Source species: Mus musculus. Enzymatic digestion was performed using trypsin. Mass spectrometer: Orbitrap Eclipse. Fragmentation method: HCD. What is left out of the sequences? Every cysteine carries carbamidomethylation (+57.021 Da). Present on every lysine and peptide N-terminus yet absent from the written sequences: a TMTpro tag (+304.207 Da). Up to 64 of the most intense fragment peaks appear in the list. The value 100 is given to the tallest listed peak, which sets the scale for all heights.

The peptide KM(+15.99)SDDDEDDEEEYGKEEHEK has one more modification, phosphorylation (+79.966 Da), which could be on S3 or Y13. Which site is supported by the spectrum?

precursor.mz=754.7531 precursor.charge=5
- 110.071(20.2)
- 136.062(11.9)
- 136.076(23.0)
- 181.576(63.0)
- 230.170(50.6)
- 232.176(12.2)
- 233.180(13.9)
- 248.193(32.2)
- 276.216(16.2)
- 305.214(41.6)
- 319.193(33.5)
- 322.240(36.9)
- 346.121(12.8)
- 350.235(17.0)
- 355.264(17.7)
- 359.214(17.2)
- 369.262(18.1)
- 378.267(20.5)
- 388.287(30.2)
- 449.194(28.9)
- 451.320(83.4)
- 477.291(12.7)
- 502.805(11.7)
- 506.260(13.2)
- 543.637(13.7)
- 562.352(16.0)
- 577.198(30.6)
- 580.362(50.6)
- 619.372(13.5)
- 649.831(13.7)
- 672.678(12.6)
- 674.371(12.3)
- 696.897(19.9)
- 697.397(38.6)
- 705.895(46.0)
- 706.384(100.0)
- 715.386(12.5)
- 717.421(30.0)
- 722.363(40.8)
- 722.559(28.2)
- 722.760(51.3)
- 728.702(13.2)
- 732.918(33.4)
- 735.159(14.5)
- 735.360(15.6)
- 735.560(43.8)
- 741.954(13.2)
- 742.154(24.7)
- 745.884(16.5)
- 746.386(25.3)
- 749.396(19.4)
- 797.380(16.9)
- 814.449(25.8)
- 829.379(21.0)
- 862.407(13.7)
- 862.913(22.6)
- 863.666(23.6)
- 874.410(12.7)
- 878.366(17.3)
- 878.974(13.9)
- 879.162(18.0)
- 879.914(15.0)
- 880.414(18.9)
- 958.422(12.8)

S3 is the site: KM(+15.99)S(+79.97)DDDEDDEEEYGKEEHEK. The site that agrees with y8++ at 814.449, b9++ at 878.366 and y9++ at 878.974 is S3 and not Y13.

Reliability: firm, 99%
Fragment annotation:
m/z 451.320: y1
m/z 580.362: y2
m/z 735.560: precursor-H3PO4^5 13C2
m/z 305.214: tag ion
m/z 732.918: y7++
m/z 717.421: y3
m/z 814.449: y8++
m/z 742.154: precursor-CH4SO^5 13C
m/z 136.076: Y immonium
m/z 829.379: b9-H3PO4++
m/z 110.071: H immonium
m/z 369.262: b1++
m/z 878.366: b9++
m/z 359.214: y3++
m/z 562.352: y2-H2O
m/z 735.360: precursor-H3PO4^5 13C
m/z 735.159: precursor-H3PO4^5
m/z 878.974: y9++
m/z 649.831: b6-H3PO4++
m/z 619.372: GKE internal
m/z 741.954: precursor-CH4SO^5
m/z 958.422: b11-H3PO4++
m/z 477.291: b3-H3PO4++